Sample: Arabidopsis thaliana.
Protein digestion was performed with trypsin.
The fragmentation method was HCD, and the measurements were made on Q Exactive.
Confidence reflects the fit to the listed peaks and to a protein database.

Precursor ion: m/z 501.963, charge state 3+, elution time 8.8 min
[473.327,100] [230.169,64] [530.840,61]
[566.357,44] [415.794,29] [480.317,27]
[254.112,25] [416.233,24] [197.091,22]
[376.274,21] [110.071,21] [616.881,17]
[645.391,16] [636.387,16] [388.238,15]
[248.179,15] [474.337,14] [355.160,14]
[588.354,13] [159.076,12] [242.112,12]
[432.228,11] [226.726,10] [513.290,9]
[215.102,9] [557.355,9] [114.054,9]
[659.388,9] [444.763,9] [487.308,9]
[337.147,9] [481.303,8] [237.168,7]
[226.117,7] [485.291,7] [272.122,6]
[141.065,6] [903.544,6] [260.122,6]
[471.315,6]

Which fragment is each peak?
376.274 [y1 +K[TMT6plex]]; 473.327 [y2 +P]; 237.168 [y2++]; 415.794 [y3++ +K[TMT6plex]]; 480.317 [y4++ +E]; 530.840 [y5++ +T]; 566.357 [y6++ +A]; 616.881 [y7++ +T]; 645.391 [y8++ +G]; 114.054 [b1 +[Acetyl]-A]; 215.102 [b2 +T]; 272.122 [b3 +G]; 471.315 [y4-H2O++]; 557.355 [y6-H2O++]; 636.387 [y8-H2O++]; 197.091 [b2-H2O]; 254.112 [b3-H2O]; 355.160 [b4-H2O]; 141.065 [internal TG-H2O]; 159.076 [internal TG]; 242.112 [internal TGT-H2O]; 260.122 [internal TGT]; 487.308 [internal EK[TMT6plex]]; 588.354 [internal TEK[TMT6plex]]; 659.388 [internal ATEK[TMT6plex]]; 230.169 [cleaved tag]; 474.337 [y2 M+1]

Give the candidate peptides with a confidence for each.
[Acetyl]-ATGTATEK[TMT6plex]PK[TMT6plex], probability 99%